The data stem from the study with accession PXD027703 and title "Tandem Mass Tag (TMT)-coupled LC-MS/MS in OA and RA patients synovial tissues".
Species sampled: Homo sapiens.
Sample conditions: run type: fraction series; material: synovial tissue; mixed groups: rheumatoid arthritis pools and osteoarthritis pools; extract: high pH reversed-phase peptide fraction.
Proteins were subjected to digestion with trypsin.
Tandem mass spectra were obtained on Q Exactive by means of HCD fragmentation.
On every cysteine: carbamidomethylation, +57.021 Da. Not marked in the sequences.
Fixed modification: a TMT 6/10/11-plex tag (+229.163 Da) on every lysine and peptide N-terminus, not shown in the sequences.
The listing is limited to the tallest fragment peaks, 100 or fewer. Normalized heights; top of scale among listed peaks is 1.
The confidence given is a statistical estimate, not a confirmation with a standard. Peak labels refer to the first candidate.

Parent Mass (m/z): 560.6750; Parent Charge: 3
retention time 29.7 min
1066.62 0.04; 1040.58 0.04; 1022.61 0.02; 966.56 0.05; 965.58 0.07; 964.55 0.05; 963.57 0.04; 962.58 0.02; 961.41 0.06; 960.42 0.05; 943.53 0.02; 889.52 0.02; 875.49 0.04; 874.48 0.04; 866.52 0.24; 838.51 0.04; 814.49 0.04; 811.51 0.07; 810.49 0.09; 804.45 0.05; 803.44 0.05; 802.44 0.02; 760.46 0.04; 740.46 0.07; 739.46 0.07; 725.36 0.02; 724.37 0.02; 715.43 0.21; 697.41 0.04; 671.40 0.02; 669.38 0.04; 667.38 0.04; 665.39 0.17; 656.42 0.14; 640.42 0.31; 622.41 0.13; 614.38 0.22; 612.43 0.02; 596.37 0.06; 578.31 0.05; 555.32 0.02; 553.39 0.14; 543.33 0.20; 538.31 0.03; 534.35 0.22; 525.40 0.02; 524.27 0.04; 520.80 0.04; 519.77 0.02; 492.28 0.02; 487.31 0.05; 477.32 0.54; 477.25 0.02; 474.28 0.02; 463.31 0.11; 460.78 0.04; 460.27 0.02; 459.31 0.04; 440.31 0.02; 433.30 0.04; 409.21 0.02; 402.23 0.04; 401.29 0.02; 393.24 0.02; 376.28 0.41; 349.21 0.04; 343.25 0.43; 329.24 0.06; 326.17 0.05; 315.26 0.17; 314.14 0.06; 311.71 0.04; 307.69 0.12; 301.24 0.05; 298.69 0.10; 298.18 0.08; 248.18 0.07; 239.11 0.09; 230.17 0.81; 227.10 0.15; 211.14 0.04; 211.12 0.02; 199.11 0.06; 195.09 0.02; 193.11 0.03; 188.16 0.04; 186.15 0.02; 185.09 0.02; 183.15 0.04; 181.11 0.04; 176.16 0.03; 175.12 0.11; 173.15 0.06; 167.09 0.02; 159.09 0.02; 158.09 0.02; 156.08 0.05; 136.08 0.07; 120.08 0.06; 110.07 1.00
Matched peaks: 376.28 [y1 +K], 477.32 [y2 +T], 614.38 [y3 +H], 307.69 [y3 2+], 715.43 [y4 +T], 943.53 [y6 +EV], 520.80 [y7 2+ +P], 669.38 [y10 2+ +PLS], 343.25 [b1 +I], 440.31 [b2 +P], 553.39 [b3 +L], 640.42 [b4 +S], 866.52 [b6 +PE], 459.31 [y2-H2O], 596.37 [y3-H2O], 298.69 [y3-H2O 2+], 349.21 [y4-H2O 2+], 622.41 [b4-H2O], 315.26 [a1], 525.40 [a3], 612.43 [a4], 183.15 [int(PL-CO)], 185.09 [int(SP)], 199.11 [int(PE-CO)], 211.12 [int(TH-CO)], 211.14 [int(PL)], 227.10 [int(PE)], 239.11 [int(TH)], 298.18 [int(PLS)], 314.14 [int(SPE)], 326.17 [int(PEV)], 524.27 [int(PLSPE)], 110.07 [immonium H], 230.17 [whole tag]
Rank 1: IPLSPEVTHTK (99%)
Formula: C71[13C]8H132N16[15N]2O21
Calculated monoisotopic mass: 1679.0024 Da
Mass error: +0.5 ppm
Share of listed intensity explained: 64%
Cleavages seen: 10 of 10
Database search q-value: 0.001
From protein: Target of Nesh-SH3 (ABI3BP, Q7Z7G0)
Taxon: Homo sapiens
Measured neutral mass: 1679.003 Da